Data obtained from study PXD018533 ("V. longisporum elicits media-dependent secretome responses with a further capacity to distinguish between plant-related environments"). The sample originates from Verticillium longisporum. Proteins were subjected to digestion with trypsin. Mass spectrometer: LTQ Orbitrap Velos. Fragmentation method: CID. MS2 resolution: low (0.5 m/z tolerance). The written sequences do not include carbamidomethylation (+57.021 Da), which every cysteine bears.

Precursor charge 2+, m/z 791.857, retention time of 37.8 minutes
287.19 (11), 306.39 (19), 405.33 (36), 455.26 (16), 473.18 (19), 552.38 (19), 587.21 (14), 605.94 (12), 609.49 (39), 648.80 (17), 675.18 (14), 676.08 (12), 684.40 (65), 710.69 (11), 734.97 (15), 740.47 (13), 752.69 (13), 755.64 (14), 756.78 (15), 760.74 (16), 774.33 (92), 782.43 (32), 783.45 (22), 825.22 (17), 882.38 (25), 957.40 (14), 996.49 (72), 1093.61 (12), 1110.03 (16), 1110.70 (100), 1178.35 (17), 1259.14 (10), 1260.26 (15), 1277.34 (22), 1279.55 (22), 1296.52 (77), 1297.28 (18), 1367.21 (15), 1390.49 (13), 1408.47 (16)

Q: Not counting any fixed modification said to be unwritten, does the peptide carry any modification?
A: No modification to report.

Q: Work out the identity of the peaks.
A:
287.19 → b3
405.33 → y3
455.26 → b4-H2O
473.18 → b4
552.38 → y4
587.21 → b5
609.49 → y5
648.80 → y11^2
684.40 → y12^2
734.97 → y13^2
782.43 → precursor-H2O^2
825.22 → y7
882.38 → y8
957.40 → b9-NH3
996.49 → y9
1110.70 → y10
1178.35 → b11
1277.34 → b12
1279.55 → y11-NH3
1296.52 → y11
1390.49 → b13-H2O
1408.47 → b13

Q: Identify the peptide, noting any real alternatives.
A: NTAWNNGDTGFVMR (very strong, 99%)

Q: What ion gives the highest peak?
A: What appears at m/z 1110.70 is y10, namely the last 10 residues (NNGDTGFVMR), charge 1+.